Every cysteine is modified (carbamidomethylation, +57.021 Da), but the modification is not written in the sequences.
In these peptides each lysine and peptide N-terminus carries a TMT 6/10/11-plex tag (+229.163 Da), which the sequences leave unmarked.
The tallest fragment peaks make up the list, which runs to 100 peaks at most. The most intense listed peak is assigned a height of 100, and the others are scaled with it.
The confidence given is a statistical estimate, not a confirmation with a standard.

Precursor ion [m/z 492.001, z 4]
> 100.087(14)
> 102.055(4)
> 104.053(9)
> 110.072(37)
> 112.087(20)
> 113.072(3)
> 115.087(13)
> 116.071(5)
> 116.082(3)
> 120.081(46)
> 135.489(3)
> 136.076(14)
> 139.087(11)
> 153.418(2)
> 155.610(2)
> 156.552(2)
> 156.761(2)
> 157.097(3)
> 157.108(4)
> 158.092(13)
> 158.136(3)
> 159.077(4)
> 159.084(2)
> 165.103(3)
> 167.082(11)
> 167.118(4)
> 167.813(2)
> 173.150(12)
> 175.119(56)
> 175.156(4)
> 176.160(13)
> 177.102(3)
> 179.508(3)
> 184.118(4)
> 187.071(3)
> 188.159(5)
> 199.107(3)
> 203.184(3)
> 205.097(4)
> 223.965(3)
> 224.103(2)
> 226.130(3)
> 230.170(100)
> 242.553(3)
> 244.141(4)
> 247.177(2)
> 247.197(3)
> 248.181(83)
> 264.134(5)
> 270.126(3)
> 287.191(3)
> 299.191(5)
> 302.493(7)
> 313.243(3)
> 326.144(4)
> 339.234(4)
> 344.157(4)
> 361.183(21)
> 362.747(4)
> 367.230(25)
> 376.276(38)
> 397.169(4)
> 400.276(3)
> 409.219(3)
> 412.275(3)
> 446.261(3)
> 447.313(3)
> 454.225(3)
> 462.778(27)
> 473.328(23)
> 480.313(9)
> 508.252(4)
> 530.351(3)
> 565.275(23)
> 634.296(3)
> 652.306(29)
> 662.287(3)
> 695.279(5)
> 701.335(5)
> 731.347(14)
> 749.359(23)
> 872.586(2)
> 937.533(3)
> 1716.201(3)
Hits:
1. HKMS[+79.9663]PPPSGFGER: confident
Mods: phosphorylation on S4
Share of listed intensity explained: 54%
Bond coverage: 8 of 12
Order not shown by the fragments: M3-P6, G11-E12
Identified fragments: 102.055 immonium E, 104.053 immonium M, 110.072 immonium H, 112.087 immonium R-17, 120.081 immonium F, 157.108 y1-18, 158.092 y1-17, 175.119 y1, 184.118 b1^2, 230.170 intact tag, 339.234 a1, 344.157 y3-17, 361.183 y3, 362.747 b2^2, 367.230 b1, 462.778 b4-98^2, 508.252 y4, 565.275 y5, 634.296 y6-18, 652.306 y6, 731.347 y7-18, 749.359 y7

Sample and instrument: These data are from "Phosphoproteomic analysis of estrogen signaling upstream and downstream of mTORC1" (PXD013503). Species of origin: Homo sapiens. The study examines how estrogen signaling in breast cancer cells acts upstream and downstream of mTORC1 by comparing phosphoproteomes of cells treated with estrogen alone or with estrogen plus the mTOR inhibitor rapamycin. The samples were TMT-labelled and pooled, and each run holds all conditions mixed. The sample: strain: MCF-7; material: cells; mixed conditions: estrogen; estrogen plus rapamycin. Instrument of acquisition: Q Exactive.